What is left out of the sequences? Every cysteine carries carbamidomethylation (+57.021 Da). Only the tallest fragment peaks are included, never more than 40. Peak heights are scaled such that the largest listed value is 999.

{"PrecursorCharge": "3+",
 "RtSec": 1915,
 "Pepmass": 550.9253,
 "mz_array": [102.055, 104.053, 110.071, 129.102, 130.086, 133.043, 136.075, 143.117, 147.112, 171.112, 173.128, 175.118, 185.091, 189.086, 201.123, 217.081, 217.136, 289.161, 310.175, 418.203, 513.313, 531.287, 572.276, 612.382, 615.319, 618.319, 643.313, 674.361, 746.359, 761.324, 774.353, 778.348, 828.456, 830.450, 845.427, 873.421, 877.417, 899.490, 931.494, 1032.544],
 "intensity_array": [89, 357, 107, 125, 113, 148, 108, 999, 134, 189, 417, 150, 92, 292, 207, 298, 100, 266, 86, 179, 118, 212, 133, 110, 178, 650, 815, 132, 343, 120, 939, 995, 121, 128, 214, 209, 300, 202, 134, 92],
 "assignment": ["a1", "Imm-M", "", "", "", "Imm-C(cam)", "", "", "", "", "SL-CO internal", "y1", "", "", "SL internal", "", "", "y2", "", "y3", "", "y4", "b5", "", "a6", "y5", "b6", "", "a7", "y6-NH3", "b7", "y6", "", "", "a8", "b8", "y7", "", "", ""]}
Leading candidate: ERNTAAMVCSLENR
Confidence: confident
Mass error: -4.4 ppm | Intensity explained: 65% | Bonds covered: 9 of 13 | Source protein: Ribonucleoside-diphosphate reductase large subunit (RRM1, P23921) | Protein positions: 771-784 | Protein's organism: Homo sapiens | Neutral mass: 1649.754 Da | Order taken from the database: E1-A5

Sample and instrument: In terms of species, the sample is from Homo sapiens. Sample conditions: strain: HEK293; material: cells; extract: total proteome; method: SILAC labelling; fraction: 07. Proteins were cut into peptides with trypsin. Precursors were fragmented using HCD.